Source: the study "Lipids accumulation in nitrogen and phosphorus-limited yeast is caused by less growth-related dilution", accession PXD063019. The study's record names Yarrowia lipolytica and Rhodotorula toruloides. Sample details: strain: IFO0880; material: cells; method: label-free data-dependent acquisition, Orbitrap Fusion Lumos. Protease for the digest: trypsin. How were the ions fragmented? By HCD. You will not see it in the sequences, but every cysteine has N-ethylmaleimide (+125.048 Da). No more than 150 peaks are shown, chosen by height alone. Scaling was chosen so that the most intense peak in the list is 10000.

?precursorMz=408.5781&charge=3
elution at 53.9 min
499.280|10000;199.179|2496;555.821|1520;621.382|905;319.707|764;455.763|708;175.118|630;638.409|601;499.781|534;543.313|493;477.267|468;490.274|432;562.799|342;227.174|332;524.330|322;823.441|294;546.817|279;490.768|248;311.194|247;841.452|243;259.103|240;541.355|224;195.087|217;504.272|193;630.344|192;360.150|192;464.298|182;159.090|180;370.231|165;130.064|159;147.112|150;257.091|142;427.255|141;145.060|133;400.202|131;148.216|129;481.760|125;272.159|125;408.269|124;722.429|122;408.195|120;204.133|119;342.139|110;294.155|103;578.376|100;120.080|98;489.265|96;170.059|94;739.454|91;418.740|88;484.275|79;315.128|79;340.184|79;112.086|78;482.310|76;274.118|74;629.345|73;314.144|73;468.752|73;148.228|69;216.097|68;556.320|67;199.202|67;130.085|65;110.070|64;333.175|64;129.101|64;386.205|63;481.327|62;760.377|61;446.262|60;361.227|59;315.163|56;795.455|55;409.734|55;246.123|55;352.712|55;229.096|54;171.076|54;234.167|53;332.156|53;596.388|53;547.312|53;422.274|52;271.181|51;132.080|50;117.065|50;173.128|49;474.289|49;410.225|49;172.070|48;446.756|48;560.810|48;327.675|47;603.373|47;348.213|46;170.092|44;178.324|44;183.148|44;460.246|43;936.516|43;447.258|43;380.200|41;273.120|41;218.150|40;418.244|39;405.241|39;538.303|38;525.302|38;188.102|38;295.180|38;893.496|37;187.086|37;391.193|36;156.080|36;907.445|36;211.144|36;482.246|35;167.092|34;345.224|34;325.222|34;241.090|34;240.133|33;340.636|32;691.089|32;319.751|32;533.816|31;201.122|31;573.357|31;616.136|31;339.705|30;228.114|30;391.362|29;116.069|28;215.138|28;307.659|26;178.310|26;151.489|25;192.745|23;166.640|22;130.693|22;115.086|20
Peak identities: 175.118 y1 +R, 541.355 y4 +PLR, 271.181 y4²⁺, 638.409 y5 +P, 319.707 y5²⁺, 739.454 y6 +T, 370.231 y6²⁺, 427.255 y7²⁺ +N, 455.763 y8²⁺ +G, 499.280 y9²⁺ +S, 555.821 y10²⁺ +I, 227.174 b2 +LI, 525.302 b10²⁺, 524.330 y4-NH3, 621.382 y5-NH3, 311.194 y5-NH3²⁺, 722.429 y6-NH3, 361.227 y6-H2O²⁺, 418.244 y7-H2O²⁺, 418.740 y7-NH3²⁺, 446.756 y8-H2O²⁺, 490.274 y9-H2O²⁺, 490.768 y9-NH3²⁺, 546.817 y10-H2O²⁺, 547.312 y10-NH3²⁺, 199.179 a2, 117.065 int SG-CO, 145.060 int SG, 172.070 int GN, 173.128 int IS-CO, 183.148 int PL-CO, 188.102 int NT-CO, 201.122 int IS, 211.144 int PL, 216.097 int NT, 241.090 int SGN-H2O, 259.103 int SGN, 273.120 int GNT, 360.150 int SGNT, 464.298 int PPLR, 112.086 imm. R-NH3, 447.258 y8-H2O²⁺ isotope, 499.781 y9²⁺ isotope, 556.320 y10²⁺ isotope
First choice: LISGNTPPLRR, 0.99
Monoisotopic mass: 1222.7146 Da
Explained intensity: 74%
Peptide ends: one end was not made by the enzyme
Residues whose order the peaks leave open: P8-R10